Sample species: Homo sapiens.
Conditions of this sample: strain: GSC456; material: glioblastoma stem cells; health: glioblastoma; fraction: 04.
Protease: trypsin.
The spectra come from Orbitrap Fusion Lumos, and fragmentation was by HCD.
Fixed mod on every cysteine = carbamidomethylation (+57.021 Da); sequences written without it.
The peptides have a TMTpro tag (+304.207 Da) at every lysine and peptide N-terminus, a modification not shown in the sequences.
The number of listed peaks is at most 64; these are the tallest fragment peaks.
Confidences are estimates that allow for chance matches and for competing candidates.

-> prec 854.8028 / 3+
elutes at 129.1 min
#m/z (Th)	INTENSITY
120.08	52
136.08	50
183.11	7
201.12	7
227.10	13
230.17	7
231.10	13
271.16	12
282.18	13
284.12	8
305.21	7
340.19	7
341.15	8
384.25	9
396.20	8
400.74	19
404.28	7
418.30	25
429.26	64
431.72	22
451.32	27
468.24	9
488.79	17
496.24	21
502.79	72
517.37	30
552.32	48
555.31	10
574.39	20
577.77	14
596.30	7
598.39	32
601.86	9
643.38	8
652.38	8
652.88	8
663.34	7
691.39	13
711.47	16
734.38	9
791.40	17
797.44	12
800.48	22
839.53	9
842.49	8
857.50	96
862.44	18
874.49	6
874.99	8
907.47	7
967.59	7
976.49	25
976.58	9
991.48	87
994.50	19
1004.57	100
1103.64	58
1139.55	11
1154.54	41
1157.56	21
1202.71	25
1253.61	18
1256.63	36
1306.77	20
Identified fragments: imm(F) 120.08; imm(Y) 136.08; b9 1256.63; y2 598.39; y1 451.32; b7-H2O 976.49; b8 1157.56; y8 1306.77; b7 994.50; y3 711.47; b4 691.39; b8-H2O 1139.55; y4 839.53; PELQ internal 468.24; PEL internal 340.19; PELQQ internal 596.30; tag ion 305.21; b1 404.28; b6 907.47; y5 967.59
Assignment: VATDSESYVPELQQLFK
Posterior probability: 0.99
Alternatives: none in contention
Elemental formula: C104[13C]14H186N22[15N]4O36 | Calculated monoisotopic mass: 2561.3874 Da | Error: -0.3 ppm | Bond coverage: 11 of 16 | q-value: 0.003 | Termini: one end was not made by the enzyme | Order taken from the database: A2-D4, S5-E6, P10-L12